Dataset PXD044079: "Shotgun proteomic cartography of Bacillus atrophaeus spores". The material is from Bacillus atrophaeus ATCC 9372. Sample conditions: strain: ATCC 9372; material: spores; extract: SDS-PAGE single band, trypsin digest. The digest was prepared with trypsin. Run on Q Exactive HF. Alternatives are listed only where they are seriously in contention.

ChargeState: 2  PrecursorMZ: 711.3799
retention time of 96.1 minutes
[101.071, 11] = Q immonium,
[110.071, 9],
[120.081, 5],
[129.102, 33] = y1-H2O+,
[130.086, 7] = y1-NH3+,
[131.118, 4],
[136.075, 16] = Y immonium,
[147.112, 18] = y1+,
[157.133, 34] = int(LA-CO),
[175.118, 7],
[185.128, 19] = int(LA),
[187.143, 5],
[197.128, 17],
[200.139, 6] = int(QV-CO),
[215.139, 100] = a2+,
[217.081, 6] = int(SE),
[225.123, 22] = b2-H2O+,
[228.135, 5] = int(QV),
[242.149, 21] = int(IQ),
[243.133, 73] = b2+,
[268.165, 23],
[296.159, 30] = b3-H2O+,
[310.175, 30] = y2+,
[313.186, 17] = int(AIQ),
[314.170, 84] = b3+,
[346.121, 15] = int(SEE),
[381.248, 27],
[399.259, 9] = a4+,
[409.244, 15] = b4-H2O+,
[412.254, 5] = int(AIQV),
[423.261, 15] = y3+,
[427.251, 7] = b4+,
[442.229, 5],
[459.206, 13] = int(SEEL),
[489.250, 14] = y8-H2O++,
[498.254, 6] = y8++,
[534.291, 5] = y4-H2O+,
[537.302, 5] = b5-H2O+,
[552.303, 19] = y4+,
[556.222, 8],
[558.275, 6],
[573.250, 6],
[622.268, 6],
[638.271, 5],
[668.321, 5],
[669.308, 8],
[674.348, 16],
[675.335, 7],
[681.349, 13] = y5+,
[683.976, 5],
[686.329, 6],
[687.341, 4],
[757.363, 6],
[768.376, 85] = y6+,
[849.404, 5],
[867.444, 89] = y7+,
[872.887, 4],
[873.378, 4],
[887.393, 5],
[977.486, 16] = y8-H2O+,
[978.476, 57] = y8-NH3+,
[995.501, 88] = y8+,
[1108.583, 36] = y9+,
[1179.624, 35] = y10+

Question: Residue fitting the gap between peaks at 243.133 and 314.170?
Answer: Taking the difference yields 71.037, in agreement with alanine (A), residue mass 71.037.

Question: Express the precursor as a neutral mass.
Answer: The neutral mass is 1420.745 Da, from (m/z − 1.00728) × 2.

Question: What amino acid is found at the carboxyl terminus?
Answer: Lysine (K).

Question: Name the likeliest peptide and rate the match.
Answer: ELAIQVSEELYK (prob. 99%)

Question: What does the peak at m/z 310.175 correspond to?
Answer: mz=310.175; ion=y2+; description=the last 2 residues (YK), charge 1+